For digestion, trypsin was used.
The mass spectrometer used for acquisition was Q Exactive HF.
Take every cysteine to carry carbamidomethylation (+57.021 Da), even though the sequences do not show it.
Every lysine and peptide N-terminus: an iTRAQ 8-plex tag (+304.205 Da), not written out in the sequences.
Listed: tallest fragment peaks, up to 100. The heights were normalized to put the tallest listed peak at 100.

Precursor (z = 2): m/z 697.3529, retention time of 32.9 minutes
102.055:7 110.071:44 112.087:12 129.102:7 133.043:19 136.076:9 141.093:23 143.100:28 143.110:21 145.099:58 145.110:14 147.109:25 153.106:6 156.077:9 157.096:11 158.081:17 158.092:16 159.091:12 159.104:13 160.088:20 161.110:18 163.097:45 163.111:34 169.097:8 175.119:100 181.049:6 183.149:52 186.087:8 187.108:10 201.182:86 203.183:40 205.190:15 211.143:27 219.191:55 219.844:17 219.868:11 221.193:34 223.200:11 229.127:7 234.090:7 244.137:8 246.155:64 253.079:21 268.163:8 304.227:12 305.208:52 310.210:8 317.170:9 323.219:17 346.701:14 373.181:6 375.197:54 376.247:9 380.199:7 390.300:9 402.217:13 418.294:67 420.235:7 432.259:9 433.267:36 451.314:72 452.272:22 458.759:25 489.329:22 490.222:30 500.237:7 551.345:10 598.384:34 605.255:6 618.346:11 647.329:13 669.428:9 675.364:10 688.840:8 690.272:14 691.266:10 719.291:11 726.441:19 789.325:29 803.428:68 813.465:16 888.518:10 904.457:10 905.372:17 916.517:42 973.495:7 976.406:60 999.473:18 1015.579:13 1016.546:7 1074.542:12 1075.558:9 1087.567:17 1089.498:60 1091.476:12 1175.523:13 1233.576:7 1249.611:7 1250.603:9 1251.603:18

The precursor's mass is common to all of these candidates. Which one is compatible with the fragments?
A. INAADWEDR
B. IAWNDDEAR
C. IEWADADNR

IAWNDDEAR (B).

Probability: 99%
Peak labels: 175.12 y1, 246.16 y2, 375.20 y3, 490.22 y4, 605.26 y5, 719.29 y6, 905.37 y7, 976.41 y8, 418.29 b1, 489.33 b2, 158.09 y1-NH3, 229.13 y2-NH3, 390.30 a1, 688.84 prec-NH3 2+, 102.06 imm(E), 112.09 imm(R-NH3), 159.09 imm(W)
Probable second peptide in the scan: QGQGQLVTCSGAFK (3+, m/z 697.05): 451.31 y1, 598.38 y2, 618.35 b3, 726.44 y4, 803.43 b5, 1015.58 b7, 1074.54 y7